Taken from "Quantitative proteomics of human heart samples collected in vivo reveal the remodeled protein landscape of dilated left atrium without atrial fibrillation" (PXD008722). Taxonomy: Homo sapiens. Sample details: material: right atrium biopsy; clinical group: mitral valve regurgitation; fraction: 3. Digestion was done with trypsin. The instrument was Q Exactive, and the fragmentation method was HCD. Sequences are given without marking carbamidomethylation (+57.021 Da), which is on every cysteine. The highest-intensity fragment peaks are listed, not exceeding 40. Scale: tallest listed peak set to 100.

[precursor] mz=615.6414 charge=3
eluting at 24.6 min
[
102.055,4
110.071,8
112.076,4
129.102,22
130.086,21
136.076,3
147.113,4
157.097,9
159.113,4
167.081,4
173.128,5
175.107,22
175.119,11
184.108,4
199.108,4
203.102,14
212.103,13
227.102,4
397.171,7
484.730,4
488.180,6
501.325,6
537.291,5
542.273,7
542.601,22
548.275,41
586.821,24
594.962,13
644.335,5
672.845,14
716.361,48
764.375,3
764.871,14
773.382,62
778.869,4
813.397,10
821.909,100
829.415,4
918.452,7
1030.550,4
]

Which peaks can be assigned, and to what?
175.119	y1 +R
501.325	y4 +AVR
537.291	y9^2
586.821	y10^2 +V
644.335	y11^2 +D
672.845	y12^2 +G
716.361	y13^2 +S
773.382	y14^2 +N
821.909	y15^2 +P
548.275	y15^3
203.102	b2 +TT
829.415	y7-NH3
764.375	y14-H2O^2
764.871	y14-NH3^2
813.397	y15-NH3^2
397.171	b4-NH3
175.107	a2
184.108	internal PN-CO
199.108	internal TP
212.103	internal PN
102.055	imm E

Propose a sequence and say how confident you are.
TTPNSGDVQVTEDAVRR - very strong, 99%